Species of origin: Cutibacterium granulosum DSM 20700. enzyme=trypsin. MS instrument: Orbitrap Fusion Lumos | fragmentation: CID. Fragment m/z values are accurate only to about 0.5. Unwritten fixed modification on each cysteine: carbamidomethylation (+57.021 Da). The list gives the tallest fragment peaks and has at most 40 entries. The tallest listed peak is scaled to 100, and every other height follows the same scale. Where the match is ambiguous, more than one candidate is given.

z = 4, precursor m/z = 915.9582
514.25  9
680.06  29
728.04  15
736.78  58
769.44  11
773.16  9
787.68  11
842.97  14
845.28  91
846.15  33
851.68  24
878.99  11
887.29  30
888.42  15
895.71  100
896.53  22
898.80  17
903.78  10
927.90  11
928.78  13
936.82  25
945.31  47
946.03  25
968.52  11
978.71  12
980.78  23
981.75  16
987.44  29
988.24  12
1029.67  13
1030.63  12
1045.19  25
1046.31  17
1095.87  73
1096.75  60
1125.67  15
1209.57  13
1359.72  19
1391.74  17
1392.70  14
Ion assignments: 945.31 is y7, 1391.74 is y11, 845.28 is y14++, 895.71 is y15++, 980.78 is y17++, 1045.19 is y18++, 1095.87 is y19++, 1209.57 is y21++, 769.44 is b7, 736.78 is b13++, 887.29 is b16++, 987.44 is b18++, 680.06 is b12++ or b6-H2O, 1392.70 is y11 13C
Top hit: IRQDNAAFLSQNITEAVTPTVPEGYVHVYHQY
Confidence in the match: highly likely
Modifications: none
Molecular formula: C165H246N44O51
Calculated mass: 3659.8009 Da
Share of listed intensity explained: 55%
Bonds covered: 10 of 31
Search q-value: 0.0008
Specificity: one end was not made by the enzyme
Order taken from the database: I1-A7, F8-Q11, N12-I13, P19-V21, P22-Y25, V26-Y32